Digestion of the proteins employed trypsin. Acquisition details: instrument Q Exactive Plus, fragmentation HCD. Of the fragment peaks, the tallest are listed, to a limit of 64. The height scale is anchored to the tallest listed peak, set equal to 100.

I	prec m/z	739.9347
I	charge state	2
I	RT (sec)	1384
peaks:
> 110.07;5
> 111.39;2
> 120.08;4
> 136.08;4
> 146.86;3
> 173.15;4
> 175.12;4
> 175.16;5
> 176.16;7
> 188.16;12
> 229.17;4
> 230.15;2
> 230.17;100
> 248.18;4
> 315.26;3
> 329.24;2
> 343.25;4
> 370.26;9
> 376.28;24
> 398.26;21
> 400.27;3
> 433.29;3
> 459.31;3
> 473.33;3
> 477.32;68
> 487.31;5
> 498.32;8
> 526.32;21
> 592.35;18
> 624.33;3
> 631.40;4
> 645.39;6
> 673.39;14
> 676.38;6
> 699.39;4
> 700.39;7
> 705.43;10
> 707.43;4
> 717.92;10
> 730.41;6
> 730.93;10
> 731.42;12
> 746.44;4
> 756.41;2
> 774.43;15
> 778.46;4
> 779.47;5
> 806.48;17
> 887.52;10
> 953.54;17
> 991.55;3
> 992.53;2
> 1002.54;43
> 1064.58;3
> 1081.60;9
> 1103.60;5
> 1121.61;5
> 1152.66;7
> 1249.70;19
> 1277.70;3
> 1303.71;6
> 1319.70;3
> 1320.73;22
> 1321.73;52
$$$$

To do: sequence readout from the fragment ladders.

With m/z 739.9347 and charge 2+, the precursor has a neutral mass of 1477.855 Da.

With water plus a proton (19.018) as the starting point, the y ladder from the C-terminus reads:
y1 376.28: +357.26 = K(+229.16)
y2 477.32: +101.04 = T
y3 592.35: +115.03 = D
y4 705.43: +113.08 = L/I
y5 806.48: +101.05 = T
y6 953.54: +147.06 = F
y7 1081.60: +128.06 = Q
What remains between the final y ion and the whole peptide (MH+)? 397.26 = a gap, perhaps A + P, after taking off the terminal +229.16

b series | from N-terminus | start H+ (1.007):
b2 398.26: +397.25 = a gap, perhaps A + P, after taking off the terminal +229.16
b3 526.32: +128.06 = Q
b4 673.39: +147.07 = F
b5 774.43: +101.04 = T
b6 887.52: +113.09 = L/I
b7 1002.54: +115.02 = D
b8 1103.60: +101.06 = T
Between the last b ion and the whole peptide (MH+ - H2O): 357.25 = K(+229.16)

That gives (397.25 Da)QFTLDTK(tmt); these steps do not settle the rest. Any L could be I.

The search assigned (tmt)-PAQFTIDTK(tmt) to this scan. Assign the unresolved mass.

(tmt)-PA weighs 397.253, for the gap of 397.25.
Calculated mass 1477.855 Da; observed 1477.855 Da.

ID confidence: 99%
Peaks accounted for:
120.08,imm(F)
230.17,whole tag
370.26,a2
376.28,y1
398.26,b2
459.31,y2-H2O
477.32,y2
498.32,a3
526.32,b3
592.35,y3
645.39,a4
673.39,b4
705.43,y4
730.93,p-H2O++
731.42,p-NH3++
746.44,a5
774.43,b5
806.48,y5
887.52,b6
953.54,y6
1002.54,b7
1064.58,y7-NH3
1081.60,y7
1103.60,b8